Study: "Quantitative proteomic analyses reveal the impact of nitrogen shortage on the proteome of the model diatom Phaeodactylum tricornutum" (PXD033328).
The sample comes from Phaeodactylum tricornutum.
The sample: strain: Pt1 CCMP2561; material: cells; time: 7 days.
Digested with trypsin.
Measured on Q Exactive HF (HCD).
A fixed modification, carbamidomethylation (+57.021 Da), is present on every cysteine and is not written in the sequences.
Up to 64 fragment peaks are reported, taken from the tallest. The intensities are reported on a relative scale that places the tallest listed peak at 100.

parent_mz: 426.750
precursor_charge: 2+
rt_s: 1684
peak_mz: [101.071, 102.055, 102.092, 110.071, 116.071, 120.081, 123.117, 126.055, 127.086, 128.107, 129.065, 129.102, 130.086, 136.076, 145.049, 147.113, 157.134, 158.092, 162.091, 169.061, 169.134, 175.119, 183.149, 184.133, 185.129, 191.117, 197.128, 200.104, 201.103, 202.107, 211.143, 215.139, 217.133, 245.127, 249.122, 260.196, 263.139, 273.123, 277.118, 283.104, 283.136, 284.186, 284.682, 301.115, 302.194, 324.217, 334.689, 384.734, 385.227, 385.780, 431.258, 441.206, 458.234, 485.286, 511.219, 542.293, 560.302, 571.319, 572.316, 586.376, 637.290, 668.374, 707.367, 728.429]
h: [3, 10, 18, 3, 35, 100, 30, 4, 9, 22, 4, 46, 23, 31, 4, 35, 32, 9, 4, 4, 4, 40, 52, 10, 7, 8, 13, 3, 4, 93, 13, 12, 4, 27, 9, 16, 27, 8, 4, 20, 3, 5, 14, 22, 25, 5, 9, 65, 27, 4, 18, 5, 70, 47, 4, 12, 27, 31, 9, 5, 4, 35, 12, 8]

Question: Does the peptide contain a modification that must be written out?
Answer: No modifications to list.

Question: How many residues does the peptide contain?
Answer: Residue count: 8.

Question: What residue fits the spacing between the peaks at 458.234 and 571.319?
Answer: Spacing 113.085 -> leucine or isoleucine (L/I), residue mass 113.084.

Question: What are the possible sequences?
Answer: ALPIGPER (0.90)

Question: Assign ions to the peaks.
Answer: 102.055 (imm E), 157.134 (a2), 158.092 (y1-NH3), 175.119 (y1), 185.129 (b2), 334.689 (y6²⁺), 441.206 (y4-NH3), 458.234 (y4), 571.319 (y5), 668.374 (y6)

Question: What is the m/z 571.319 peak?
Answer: m/z 571.319 is y5: the last 5 residues (IGPER), charge 1+.

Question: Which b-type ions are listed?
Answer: b2.

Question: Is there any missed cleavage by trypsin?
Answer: Zero missed sites.

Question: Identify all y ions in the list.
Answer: y1, y4, y5 and y6.